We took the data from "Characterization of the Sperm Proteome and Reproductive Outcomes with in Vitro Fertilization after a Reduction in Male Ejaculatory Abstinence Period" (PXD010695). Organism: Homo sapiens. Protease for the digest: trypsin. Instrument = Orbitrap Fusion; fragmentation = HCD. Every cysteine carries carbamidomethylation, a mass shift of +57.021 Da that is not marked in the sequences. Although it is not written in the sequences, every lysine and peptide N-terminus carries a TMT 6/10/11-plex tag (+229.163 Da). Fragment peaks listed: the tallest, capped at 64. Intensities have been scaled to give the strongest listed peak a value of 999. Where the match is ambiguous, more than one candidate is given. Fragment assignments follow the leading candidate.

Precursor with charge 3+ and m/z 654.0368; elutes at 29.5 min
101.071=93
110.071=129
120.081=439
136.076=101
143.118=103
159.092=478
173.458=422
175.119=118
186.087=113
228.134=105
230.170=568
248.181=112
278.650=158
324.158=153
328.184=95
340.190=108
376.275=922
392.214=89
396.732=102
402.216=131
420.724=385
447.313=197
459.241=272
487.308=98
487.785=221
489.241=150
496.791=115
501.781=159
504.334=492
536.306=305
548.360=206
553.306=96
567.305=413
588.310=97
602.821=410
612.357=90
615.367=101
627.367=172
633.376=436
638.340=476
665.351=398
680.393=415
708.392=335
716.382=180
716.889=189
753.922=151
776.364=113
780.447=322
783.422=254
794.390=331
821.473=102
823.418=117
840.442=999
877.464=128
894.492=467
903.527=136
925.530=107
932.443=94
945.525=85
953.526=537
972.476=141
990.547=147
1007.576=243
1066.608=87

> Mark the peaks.
y1	376.275
y2	504.334
y3	633.376
y4	780.447
y5	894.492
y6	1007.576
b2	402.216
b3	459.241
b6	783.422
b7	840.442
b8	953.526
b9	1066.608
y2-NH3	487.308
y3-H2O	615.367
y5-NH3	877.464
y6-NH3	990.547
b7-NH3	823.418
a8	925.530
Q immonium	101.071
F immonium	120.081
whole tag	230.170

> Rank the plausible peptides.
GDGPVQGIINFEQK (0.99)

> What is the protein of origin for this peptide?
Superoxide dismutase [Cu-Zn] (SOD1, P00441), residues 11 to 24.

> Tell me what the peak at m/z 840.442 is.
At m/z 840.442: b7, corresponding to the first 7 residues (GDGPVQG), charge 1+.